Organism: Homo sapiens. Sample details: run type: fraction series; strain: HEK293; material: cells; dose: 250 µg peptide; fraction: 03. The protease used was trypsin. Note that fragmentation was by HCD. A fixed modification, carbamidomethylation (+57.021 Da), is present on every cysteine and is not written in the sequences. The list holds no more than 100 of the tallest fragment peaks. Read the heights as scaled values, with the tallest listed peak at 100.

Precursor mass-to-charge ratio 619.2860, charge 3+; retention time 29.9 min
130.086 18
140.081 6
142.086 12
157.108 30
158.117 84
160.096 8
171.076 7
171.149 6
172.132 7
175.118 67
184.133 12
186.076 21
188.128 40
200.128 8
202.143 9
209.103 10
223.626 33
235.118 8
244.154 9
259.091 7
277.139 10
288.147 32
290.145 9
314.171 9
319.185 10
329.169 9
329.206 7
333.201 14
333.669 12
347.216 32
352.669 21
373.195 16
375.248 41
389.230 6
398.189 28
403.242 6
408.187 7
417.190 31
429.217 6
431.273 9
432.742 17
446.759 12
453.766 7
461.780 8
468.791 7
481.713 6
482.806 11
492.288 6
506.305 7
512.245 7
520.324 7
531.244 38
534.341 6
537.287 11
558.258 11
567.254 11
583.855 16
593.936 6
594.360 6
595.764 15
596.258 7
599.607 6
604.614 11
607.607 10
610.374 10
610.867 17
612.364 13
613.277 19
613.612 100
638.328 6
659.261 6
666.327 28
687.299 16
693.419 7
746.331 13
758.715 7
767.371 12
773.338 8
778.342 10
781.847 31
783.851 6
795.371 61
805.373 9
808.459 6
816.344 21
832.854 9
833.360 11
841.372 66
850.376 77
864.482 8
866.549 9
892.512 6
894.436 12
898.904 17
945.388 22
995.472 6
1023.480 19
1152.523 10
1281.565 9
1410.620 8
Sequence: RHATAEEVEEEERDR
Certainty: secure
Mods: none
Chemical formula: C73H118N26O31
Explained intensity: 56%
Backbone bonds with an ion: 13 of 14
Source protein: Ribosome biogenesis protein BRX1 homolog (BRIX1, Q8TDN6)
Protein positions: 32-46
Protein's organism: Homo sapiens
Precursor neutral mass: 1854.836 Da
Order taken from the database: T4-A5
Explained peaks: 157.108 -> y1-H2O, 175.118 -> y1, 209.103 -> int(HA), 223.626 -> y3^2+, 259.091 -> int(EE), 277.139 -> b2-NH3, 288.147 -> y4^2+, 290.145 -> y2, 333.669 -> b6^2+, 352.669 -> y5^2+, 398.189 -> b7^2+, 408.187 -> y6-H2O^2+, 417.190 -> y6^2+, 429.217 -> y3-NH3, 481.713 -> y7^2+, 512.245 -> b9^2+, 531.244 -> y8^2+, 537.287 -> b5, 558.258 -> y4-NH3, 567.254 -> y14^3+, 595.764 -> y9^2+, 613.612 -> prec-NH3^3+, 666.327 -> b6, 687.299 -> y5-NH3, 746.331 -> y12^2+, 773.338 -> y13-NH3^2+, 778.342 -> b7-NH3, 781.847 -> y13^2+, 783.851 -> b13^2+, 795.371 -> b7, 816.344 -> y6-NH3, 832.854 -> b14-NH3^2+, 833.360 -> b14-NH3^2+ isotope, 841.372 -> b14^2+, 850.376 -> y14^2+, 894.436 -> b8, 945.388 -> y7-NH3, 1023.480 -> b9, 1152.523 -> b10, 1281.565 -> b11, 1410.620 -> b12